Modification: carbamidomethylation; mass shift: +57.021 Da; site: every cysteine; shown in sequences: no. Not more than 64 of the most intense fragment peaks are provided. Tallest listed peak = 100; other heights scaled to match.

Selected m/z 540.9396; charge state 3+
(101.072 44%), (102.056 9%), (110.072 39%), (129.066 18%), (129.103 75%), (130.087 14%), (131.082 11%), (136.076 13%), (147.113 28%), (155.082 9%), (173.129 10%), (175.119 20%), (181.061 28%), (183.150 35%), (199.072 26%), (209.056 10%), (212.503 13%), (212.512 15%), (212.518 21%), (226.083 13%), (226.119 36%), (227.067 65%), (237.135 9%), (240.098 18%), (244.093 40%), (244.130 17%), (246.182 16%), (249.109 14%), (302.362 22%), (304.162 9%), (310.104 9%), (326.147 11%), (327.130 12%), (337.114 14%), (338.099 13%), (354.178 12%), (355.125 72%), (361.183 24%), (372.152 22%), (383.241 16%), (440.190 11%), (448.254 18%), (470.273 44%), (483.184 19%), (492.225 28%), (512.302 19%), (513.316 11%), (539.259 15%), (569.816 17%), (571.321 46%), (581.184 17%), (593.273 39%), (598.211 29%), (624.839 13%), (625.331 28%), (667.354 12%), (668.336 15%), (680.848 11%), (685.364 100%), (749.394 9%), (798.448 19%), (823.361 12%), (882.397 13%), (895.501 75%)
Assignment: [Gln->pyro-Glu]-QDQQDKPINTSHVK
Probability: 0.99
Other possibilities: n/a
Formula: C68H109N21O25
Theoretical neutral mass: 1619.7903 Da
Precursor mass error: +4.1 ppm
Intensity explained: 68%
Bonds covered: 12 of 13
Measured neutral mass: 1619.797 Da
Residues the ladder does not order: Q1-D2
Fragment matches:
m/z 147.113: y1
m/z 246.182: y2
m/z 383.241: y3
m/z 470.273: y4
m/z 571.321: y5
m/z 685.364: y6
m/z 798.448: y7
m/z 895.501: y8
m/z 448.254: y8++
m/z 512.302: y9++
m/z 569.816: y10++
m/z 227.067: b2
m/z 355.125: b3
m/z 483.184: b4
m/z 598.211: b5
m/z 823.361: b7
m/z 129.103: y1-H2O
m/z 130.087: y1-NH3
m/z 667.354: y6-H2O
m/z 668.336: y6-NH3
m/z 624.839: y11-H2O++
m/z 625.331: y11-NH3++
m/z 209.056: b2-H2O
m/z 337.114: b3-H2O
m/z 338.099: b3-NH3
m/z 581.184: b5-NH3
m/z 199.072: a2
m/z 327.130: a3
m/z 237.135: int. HV
m/z 244.093: int. DQ
m/z 244.130: int. DK
m/z 326.147: int. TSH
m/z 372.152: int. DQQ
m/z 440.190: int. NTSH
m/z 101.072: Q immonium
m/z 110.072: H immonium

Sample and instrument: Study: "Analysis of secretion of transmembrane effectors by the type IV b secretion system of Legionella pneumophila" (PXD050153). Organism of origin: Legionella pneumophila. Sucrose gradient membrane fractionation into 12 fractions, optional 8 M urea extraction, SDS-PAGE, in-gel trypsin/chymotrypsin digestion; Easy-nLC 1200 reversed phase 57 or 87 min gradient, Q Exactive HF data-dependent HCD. Proteolysis was carried out with trypsin. MS/MS fragmentation: HCD.